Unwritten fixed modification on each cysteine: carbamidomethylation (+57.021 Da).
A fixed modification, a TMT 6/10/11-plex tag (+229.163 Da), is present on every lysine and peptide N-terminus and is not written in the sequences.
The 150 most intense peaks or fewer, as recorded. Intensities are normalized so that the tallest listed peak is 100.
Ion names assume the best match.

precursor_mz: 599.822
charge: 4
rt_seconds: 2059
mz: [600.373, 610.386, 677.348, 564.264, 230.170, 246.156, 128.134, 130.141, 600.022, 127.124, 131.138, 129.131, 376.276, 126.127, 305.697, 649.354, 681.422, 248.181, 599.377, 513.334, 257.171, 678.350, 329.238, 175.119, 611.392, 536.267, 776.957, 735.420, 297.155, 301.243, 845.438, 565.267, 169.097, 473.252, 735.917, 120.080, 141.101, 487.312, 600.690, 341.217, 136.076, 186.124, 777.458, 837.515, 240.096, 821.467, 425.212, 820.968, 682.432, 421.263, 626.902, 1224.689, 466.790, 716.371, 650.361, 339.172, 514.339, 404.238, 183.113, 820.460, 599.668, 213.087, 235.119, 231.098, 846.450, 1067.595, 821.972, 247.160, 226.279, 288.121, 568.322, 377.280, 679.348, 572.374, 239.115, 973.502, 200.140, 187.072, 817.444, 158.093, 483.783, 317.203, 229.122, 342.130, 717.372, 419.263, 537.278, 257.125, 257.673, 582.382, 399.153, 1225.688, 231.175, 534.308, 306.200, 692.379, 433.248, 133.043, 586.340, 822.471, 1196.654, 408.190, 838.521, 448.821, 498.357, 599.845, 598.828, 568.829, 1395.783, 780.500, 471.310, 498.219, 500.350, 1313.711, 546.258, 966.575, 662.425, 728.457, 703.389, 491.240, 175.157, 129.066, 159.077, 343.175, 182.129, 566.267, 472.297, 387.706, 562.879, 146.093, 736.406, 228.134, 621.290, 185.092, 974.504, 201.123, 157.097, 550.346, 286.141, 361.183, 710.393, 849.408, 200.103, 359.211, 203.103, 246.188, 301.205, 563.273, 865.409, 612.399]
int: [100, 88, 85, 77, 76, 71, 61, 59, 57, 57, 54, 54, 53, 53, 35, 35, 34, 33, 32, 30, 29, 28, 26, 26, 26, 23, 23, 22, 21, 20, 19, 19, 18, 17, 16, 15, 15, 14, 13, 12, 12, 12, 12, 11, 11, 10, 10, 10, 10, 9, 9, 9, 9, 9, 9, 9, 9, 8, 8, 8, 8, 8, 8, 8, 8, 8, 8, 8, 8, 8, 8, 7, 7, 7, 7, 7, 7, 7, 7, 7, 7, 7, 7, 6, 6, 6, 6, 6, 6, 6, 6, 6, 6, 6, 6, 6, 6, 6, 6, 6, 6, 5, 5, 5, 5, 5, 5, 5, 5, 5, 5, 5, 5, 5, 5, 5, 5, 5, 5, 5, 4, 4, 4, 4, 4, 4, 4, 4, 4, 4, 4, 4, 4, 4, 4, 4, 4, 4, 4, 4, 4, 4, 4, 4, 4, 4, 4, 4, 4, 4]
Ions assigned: 376.276 is y1 | 513.334 is y2 | 257.171 is y2^2 | 610.386 is y3 | 305.697 is y3^2 | 681.422 is y4 | 341.217 is y4^2 | 780.500 is y5 | 837.515 is y6 | 419.263 is y6^2 | 966.575 is y7 | 483.783 is y7^2 | 1067.595 is y8 | 534.308 is y8^2 | 1196.654 is y9 | 317.203 is b1 | 404.238 is b2 | 564.264 is b3 | 677.348 is b4 | 845.438 is b6 | 973.502 is b7 | 703.389 is y11-H2O^2 | 546.258 is b3-H2O | 536.267 is a3 | 649.354 is a4 | 817.444 is a6 | 141.101 is int(PA-CO) | 157.097 is int(GV) | 159.077 is int(EG-CO) | 169.097 is int(PA) | 187.072 is int(EG) | 200.103 is int(AQ) | 200.140 is int(QV-CO) | 203.103 is int(ET-CO) | 213.087 is int(ET-H2O) | 228.134 is int(QV) | 231.098 is int(ET) | 235.119 is int(PH) | 257.125 is int(QQ) | 286.141 is int(EGV) | 288.121 is int(TEG) | 297.155 is int(PAQ) | 425.212 is int(PAQQ) | 133.043 is immonium C(cam) | 230.170 is intact tag | 126.127 is reporter ion | 127.124 is reporter ion | 128.134 is reporter ion | 129.131 is reporter ion | 130.141 is reporter ion | 131.138 is reporter ion | 231.175 is intact tag 13C | 257.673 is y2^2 13C | 306.200 is y3^2 13C | 377.280 is y1 13C | 514.339 is y2 13C | 565.267 is b3 13C | 566.267 is b3 13C2 | 611.392 is y3 13C | 612.399 is y3 13C2 | 650.361 is a4 13C | 678.350 is b4 13C | 679.348 is b4 13C2 | 838.521 is y6 13C | 974.504 is b7 13C
Assignment: SSCLPAQQVETEGVAPHK (confidence 99%)
Calculated monoisotopic mass: 2395.2571 Da
Intensity explained: 59%
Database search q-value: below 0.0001
Protein match: Little elongation complex subunit 2 (ICE2, Q659A1)
Position in protein: 961-978
Organism: Homo sapiens
Observed mass: 2395.259 Da

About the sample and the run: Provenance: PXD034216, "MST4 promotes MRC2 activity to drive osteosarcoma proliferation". The sample material stems from Homo sapiens. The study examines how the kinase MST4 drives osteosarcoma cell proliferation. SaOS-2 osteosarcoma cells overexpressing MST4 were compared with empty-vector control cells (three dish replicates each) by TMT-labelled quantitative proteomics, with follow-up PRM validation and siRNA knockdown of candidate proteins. Sample details: strain: SaOS-2; material: osteosarcoma cells; tmt mix: MST4 overexpression and empty vector control, three replicates each. The digestion used trypsin. MS instrument: Orbitrap Fusion | fragmentation: HCD.